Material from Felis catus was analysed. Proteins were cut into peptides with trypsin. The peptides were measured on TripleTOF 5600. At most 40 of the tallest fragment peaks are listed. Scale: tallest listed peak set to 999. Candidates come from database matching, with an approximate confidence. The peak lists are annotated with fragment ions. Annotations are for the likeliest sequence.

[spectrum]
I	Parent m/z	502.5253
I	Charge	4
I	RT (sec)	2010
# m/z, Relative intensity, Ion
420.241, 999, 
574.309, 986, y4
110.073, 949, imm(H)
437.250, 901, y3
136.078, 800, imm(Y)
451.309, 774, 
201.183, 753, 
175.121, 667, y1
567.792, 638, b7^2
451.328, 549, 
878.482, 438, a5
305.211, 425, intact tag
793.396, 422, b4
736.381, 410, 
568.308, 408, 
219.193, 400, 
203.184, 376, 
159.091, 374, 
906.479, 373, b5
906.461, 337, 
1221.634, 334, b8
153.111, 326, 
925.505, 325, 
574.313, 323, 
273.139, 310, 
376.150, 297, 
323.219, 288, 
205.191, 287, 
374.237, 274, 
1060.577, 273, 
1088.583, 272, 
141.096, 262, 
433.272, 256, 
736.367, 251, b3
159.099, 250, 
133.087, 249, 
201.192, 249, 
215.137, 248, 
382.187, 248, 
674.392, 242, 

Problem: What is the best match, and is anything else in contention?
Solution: (itraq8)-RC(cam)DGLIDSLVHYVR
Probability: 0.90

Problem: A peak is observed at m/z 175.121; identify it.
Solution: The peak at m/z 175.121 is the ion y1, which here means the last residue (R), charge 1+.

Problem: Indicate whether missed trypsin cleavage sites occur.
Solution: The count is 1, after R1.